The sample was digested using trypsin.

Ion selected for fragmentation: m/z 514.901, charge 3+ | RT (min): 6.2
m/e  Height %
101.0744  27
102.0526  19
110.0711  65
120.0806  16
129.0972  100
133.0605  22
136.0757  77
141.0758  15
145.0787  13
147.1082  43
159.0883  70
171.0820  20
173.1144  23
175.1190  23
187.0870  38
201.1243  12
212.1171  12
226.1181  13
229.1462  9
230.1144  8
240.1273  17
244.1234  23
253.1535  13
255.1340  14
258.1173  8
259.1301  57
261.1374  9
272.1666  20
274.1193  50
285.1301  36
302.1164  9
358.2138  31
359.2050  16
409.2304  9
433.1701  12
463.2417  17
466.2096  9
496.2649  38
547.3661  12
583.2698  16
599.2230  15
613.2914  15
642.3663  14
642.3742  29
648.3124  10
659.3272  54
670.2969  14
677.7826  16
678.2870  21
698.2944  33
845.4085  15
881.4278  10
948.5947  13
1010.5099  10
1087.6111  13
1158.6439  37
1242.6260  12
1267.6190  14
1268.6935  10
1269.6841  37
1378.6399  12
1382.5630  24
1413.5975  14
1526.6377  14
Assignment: M(ox)AHENVWYSHPR
Confidence in the match: 99%
Alternatives: none
Calculated monoisotopic mass: 1541.6834 Da; Share of listed intensity explained: 24%; Cleavages seen: 6 of 11; Precursor neutral mass: 1541.681 Da; Order not shown by the fragments: M1-N5, H10-P11
Ion assignments: {"imm(H)": 110.07, "imm(Y)": 136.08, "y1": 175.12, "y3": 409.23, "y4": 496.26, "b5": 599.22, "y5": 659.33, "a6": 670.30, "b6": 698.29, "y6": 845.41, "y11-17": 1378.64}